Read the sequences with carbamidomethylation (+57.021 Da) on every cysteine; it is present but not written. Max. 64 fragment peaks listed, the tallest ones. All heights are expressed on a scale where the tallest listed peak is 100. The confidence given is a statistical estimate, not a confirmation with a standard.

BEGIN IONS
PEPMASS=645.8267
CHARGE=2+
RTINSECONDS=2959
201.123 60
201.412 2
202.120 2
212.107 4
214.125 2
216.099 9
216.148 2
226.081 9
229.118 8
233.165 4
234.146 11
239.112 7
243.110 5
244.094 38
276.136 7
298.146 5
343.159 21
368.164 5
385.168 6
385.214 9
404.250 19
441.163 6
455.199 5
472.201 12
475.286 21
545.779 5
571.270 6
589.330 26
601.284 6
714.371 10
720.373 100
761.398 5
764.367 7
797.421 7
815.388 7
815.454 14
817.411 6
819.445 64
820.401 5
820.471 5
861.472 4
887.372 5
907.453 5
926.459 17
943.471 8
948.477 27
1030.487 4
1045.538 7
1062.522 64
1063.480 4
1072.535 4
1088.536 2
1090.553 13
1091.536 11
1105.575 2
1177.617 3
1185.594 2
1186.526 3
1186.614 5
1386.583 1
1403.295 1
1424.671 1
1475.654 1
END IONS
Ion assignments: 201.123 = a(2) | 216.099 = internal NE-CO | 226.081 = internal NE-H2O | 229.118 = b(2) | 234.146 = y(2) | 243.110 = internal NAG | 244.094 = internal NE | 343.159 = b(3) | 404.250 = y(4) | 472.201 = b(4) | 475.286 = y(5) | 571.270 = b(5) | 589.330 = y(6) | 720.373 = y(7) | 819.445 = y(8) | 948.477 = y(9) | 1062.522 = y(10)
Hits:
  DINEVMNAGLSK, probability 90%
Modifications: none
Chemical formula: C53H91N15O20S
Monoisotopic mass: 1289.6286 Da
Backbone bonds with an ion: 8 of 11
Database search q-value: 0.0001
Source protein: Large ribosomal subunit protein P2 (A0A8C7SJD8)
Location: 50-61
Neutral mass: 1289.639 Da

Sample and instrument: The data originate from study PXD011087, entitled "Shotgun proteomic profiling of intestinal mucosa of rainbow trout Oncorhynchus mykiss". Taxonomy: Oncorhynchus mykiss. The sample: material: posterior intestinal mucosa; treatment: Yersinia ruckeri biotype 1 (CSF007-82) bath exposure; time: 3 days post exposure; extract: FASP tryptic digest. For digestion, trypsin was used. Spectra were acquired on TripleTOF 5600.